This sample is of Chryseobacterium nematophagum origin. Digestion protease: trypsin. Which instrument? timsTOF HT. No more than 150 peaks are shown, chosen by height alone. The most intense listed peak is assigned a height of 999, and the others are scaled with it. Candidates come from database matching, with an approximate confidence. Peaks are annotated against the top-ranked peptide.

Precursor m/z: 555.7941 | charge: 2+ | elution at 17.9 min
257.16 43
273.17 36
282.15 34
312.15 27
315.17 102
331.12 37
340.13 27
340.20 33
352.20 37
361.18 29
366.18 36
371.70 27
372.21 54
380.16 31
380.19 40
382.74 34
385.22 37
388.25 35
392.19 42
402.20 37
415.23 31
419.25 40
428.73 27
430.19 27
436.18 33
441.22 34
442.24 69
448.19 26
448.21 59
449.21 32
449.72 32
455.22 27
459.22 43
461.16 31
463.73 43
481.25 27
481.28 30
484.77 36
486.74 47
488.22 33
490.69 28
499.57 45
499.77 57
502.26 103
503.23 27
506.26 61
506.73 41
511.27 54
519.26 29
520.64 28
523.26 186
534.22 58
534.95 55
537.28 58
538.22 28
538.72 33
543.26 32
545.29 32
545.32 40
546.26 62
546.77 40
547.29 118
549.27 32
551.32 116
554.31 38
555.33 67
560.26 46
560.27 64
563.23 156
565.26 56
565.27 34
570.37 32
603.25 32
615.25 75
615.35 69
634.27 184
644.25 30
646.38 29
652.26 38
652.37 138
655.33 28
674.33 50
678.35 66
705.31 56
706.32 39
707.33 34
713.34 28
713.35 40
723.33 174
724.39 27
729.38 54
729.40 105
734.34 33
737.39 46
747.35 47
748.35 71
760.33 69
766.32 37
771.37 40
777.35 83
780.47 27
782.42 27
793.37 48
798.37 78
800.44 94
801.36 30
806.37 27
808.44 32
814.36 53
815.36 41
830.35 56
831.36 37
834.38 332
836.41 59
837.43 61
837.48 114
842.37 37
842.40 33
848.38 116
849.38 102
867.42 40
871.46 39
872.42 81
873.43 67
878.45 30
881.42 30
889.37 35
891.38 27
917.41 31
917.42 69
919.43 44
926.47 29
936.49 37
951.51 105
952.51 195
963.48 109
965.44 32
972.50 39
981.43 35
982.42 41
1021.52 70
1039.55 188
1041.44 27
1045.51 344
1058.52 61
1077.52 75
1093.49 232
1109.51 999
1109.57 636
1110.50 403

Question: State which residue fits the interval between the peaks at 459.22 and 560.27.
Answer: For a gap of 101.05, the match is threonine (T), with residue mass 101.05.

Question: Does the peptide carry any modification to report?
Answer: Yes. The peptide carries the following: deamidation on N3.

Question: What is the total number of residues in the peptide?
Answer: Its length is 10 residues.

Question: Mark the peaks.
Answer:
331.12	b4
388.25	y3
419.25	y7^2
441.22	b5-H2O
459.22	b5
511.27	y9-H2O^2
547.29	precursor-NH3^2
551.32	y4
560.27	b6
652.37	y5
705.31	b7-H2O
706.32	b7-H2O 13C
723.33	b7
780.47	y6
836.41	b8
837.48	y7
952.51	y8
1021.52	y9-H2O
1039.55	y9

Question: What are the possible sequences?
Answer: ASN[Deamidated]GKTYIQK, probability 99%

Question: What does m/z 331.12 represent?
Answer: m/z 331.12 = b4; the first 4 residues (ASNG), charge 1+.

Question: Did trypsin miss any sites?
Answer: It contains 1, located after K5.

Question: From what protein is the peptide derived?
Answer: T9SS C-terminal target domain-containing protein (D1632_14900, A0A3M7L9F9), residues 312 to 321.